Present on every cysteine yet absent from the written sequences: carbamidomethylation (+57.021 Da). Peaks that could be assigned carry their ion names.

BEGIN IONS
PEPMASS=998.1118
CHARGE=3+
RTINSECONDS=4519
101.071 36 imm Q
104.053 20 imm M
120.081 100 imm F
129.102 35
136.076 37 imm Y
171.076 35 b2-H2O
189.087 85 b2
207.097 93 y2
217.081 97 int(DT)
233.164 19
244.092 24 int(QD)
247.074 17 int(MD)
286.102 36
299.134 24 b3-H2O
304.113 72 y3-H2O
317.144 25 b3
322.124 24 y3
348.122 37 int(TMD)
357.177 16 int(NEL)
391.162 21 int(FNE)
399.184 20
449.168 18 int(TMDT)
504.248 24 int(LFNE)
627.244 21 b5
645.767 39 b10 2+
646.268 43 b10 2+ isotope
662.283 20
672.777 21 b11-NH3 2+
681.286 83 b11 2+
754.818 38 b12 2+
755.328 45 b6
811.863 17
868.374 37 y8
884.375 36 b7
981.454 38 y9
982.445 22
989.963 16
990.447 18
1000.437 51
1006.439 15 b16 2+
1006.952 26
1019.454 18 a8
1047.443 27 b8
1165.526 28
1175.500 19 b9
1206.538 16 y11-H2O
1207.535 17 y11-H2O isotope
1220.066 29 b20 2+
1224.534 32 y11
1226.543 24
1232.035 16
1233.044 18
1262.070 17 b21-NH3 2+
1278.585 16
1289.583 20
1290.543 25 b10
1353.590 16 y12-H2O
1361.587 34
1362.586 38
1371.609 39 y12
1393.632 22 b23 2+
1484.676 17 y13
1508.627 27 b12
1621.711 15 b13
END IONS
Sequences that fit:
#1 STQYM(ox)KEYQDAFLFNELKGETMDTS, 99%
Precursor error: -0.6 ppm | Share of listed intensity explained: 77% | Bond coverage: 17 of 24 | From protein: RuvB-like 2 (RUVBL2, Q9Y230) | Position in protein: 439-463 | Protein's organism: Homo sapiens | Stretches of unproven order: S1-T2, Y4-M5, N15-E16, K18-E20, T21-M22, T24-S25

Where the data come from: Source species: Homo sapiens. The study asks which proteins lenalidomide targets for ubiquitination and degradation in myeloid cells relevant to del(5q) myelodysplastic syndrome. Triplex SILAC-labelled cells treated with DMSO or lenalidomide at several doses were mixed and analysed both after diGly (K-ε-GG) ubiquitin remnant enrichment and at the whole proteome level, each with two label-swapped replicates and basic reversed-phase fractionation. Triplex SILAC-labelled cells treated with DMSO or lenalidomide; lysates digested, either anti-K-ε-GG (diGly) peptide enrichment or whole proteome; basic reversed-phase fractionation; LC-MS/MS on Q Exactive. Sample conditions: extract: whole proteome; method: triplex SILAC (light/medium/heavy), basic reversed-phase fractionation, Q Exactive; silac mix: light lenalidomide 1 uM, medium lenalidomide 10 uM, heavy DMSO; fraction: 09. Acquired with HCD fragmentation.